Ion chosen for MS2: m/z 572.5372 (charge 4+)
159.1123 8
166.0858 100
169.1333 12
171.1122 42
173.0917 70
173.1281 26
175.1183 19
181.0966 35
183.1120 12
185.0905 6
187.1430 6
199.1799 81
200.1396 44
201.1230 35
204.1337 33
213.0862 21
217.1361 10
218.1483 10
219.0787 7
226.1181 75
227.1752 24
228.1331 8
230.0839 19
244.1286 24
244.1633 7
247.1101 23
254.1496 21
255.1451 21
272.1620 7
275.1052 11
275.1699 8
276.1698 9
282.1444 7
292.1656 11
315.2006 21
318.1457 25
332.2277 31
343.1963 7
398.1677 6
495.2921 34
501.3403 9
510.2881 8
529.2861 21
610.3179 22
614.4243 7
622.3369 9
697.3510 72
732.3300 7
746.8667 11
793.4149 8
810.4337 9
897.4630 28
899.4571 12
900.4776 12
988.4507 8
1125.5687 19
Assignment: ATAVM(ox)PDGQFKDISLSDYKGK
Conf.: confident, 99%
Close rivals: none
Mass error: -0.2 ppm
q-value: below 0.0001
Protein: Peroxiredoxin-1 (PRDX1, Q06830)
Species: Homo sapiens
Measured neutral mass: 2286.120 Da
Fragment annotation: 204.13 (y2); 332.23 (y3); 495.29 (y4); 610.32 (y5); 697.35 (y6); 810.43 (y7); 897.46 (y8); 1125.57 (y10); 793.41 (y14^2); 899.46 (y16^2); 173.09 (b2); 244.13 (b3); 343.20 (b4); 315.20 (y3-NH3); 226.12 (b3-H2O); 254.15 (internal-TAV-H2O); 272.16 (internal-TAV); 318.15 (internal-AVM(ox)); 398.17 (internal-PDGQ)

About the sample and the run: The biological source of the sample is Homo sapiens. The sample: strain: M9-ENL1; material: cell lysate; extract: neutravidin pull-down with biotinylated micheliolide probe. The protease used was trypsin. Note that the data were acquired on Q Exactive Plus with HCD fragmentation.